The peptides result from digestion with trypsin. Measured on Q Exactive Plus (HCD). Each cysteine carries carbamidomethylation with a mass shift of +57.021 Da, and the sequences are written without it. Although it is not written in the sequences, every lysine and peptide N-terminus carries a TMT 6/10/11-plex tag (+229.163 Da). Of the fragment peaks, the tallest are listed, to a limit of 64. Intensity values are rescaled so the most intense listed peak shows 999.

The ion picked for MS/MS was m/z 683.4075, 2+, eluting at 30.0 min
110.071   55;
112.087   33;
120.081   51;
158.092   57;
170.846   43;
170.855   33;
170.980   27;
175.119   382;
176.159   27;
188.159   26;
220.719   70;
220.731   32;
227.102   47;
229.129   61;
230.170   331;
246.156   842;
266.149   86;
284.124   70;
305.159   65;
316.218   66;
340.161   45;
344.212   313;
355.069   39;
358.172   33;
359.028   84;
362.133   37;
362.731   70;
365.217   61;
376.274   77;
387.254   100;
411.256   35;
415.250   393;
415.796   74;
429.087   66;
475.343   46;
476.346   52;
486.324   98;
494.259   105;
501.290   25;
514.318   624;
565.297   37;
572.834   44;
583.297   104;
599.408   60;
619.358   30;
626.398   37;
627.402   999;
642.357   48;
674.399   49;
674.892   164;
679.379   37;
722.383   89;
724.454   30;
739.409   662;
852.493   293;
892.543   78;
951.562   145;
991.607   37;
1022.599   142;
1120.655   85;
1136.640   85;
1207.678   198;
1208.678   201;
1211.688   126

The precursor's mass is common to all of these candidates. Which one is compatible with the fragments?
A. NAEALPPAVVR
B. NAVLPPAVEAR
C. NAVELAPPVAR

B.

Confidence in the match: 99%
Fragment annotation:
m/z 112.087: Imm-R-NH3
m/z 158.092: y1-NH3
m/z 175.119: y1
m/z 229.129: y2-NH3
m/z 230.170: whole tag
m/z 246.156: y2
m/z 266.149: internal-PPA
m/z 316.218: a1
m/z 344.212: b1
m/z 358.172: y3-NH3
m/z 365.217: internal-PPAV
m/z 387.254: a2
m/z 415.250: b2
m/z 486.324: a3
m/z 494.259: internal-PPAVE
m/z 514.318: b3
m/z 565.297: internal-PPAVEA
m/z 599.408: a4
m/z 627.402: b4
m/z 642.357: y6
m/z 674.399: prec-H2O++
m/z 674.892: prec-NH3++
m/z 722.383: y7-NH3
m/z 724.454: b5
m/z 739.409: y7
m/z 852.493: y8
m/z 892.543: b7
m/z 951.562: y9
m/z 991.607: b8
m/z 1022.599: y10
m/z 1120.655: b9